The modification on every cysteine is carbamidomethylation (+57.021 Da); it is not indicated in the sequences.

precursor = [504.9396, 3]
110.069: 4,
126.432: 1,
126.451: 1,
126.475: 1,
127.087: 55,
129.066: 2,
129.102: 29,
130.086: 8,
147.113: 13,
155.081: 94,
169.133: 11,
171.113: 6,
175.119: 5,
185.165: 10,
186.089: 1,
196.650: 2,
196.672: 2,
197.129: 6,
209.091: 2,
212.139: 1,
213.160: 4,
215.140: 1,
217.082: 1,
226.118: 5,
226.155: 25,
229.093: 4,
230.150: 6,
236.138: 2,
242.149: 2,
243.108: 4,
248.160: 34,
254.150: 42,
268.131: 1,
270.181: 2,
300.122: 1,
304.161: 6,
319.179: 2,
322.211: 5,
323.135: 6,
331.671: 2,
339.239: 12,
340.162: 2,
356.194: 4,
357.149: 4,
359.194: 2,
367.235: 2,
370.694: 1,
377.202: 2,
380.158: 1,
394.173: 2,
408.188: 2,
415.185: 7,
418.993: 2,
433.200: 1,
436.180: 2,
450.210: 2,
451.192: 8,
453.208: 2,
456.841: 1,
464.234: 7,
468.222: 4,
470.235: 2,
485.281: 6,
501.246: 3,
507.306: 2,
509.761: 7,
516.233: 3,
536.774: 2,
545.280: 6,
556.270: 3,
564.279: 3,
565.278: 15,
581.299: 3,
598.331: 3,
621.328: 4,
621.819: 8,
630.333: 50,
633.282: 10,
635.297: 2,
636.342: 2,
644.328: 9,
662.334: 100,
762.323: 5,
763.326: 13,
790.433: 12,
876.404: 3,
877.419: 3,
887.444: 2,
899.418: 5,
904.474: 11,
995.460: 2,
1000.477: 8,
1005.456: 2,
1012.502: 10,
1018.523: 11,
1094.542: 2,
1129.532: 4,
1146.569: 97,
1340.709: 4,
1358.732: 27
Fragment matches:
a2	127.087
internal GA	129.066
y1-H2O	129.102
y1-NH3	130.086
y1	147.113
b2	155.081
internal PV-CO	169.133
internal LG	171.113
internal VL-CO	185.165
internal PV	197.129
internal VL	213.160
internal SE	217.082
a3	226.155
internal NN	229.093
y2-H2O	230.150
b3-H2O	236.138
internal LGA	242.149
internal GAN	243.108
y2	248.160
b3	254.150
internal VLG	270.181
y6 2+	331.671
a4	339.239
internal LGAN	356.194
internal GANN	357.149
y3-H2O	359.194
b4	367.235
y3	377.202
internal PTSE	415.185
y4	464.234
y9-NH3 2+	501.246
y9 2+	509.761
internal PTSET	516.233
y10 2+	545.280
y5	565.278
y12-H2O 2+	621.328
y12-NH3 2+	621.819
y12 2+	630.333
y6-H2O	644.328
y6	662.334
y7	790.433
y8-NH3	887.444
y8	904.474
y9	1018.523
y11	1146.569
y13-H2O	1340.709
y13	1358.732
Proposed peptide: GPVLGANNKPTSETK
Conf.: almost certain
Alternative assignments: none
Modifications: none | Theoretical neutral mass: 1511.7944 Da | Precursor mass error: +1.7 ppm | Backbone bonds with an ion: 13 of 14 | From protein: Peptidyl-prolyl cis-trans isomerase (SMACR_01404, A0A8S8ZUD7) | Location: 55-69 | Species: Sordaria macrospora | Peptide ends: one end was not made by the enzyme

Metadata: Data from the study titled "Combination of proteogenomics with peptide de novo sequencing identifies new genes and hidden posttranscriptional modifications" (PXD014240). Species: Sordaria macrospora. Sample details: strain: R19027 (wild type); genotype: wild type; genome: PRJNA391581; material: mycelium; time: 7 days; medium: BMM liquid medium; method: trypsin digestion, pH 8. The digesting enzyme was trypsin.